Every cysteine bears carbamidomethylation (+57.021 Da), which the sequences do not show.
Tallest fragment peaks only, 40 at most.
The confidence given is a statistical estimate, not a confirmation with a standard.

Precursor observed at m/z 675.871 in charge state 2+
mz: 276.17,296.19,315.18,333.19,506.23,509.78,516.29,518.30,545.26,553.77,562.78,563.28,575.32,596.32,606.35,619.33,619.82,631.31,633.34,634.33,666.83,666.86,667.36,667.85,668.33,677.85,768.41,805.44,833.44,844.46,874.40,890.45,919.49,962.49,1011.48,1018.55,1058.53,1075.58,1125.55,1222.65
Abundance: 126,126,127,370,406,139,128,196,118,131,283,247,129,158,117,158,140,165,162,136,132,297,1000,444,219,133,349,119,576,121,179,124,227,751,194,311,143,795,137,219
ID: KFIESISNVWK (prob. 50%); else KFIESLSNVWK (prob. 50%)
Measured neutral mass: 1349.727 Da
Fragment assignments (first sequence):
m/z 333.19: y_2+
m/z 633.34: y_5+
m/z 833.44: y_7+
m/z 962.49: y_8+
m/z 1075.58: y_9+
m/z 1222.65: y_10+
m/z 276.17: b_2+
m/z 518.30: b_4+
m/z 805.44: b_7+
m/z 919.49: b_8+
m/z 1018.55: b_9+
m/z 509.78: b_9++
m/z 315.18: y_2-H2O+
m/z 1058.53: y_9-NH3+
m/z 666.86: prec-H2O++
m/z 667.36: prec-NH3++

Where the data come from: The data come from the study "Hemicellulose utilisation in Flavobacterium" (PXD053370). The biological material was derived from Flavobacterium sp. F52. Sample conditions: strain: DSM2064 (UW101); material: whole cells; medium: minimal A medium with xyloglucan. Digestion: trypsin. The instrument in this experiment was Orbitrap Fusion.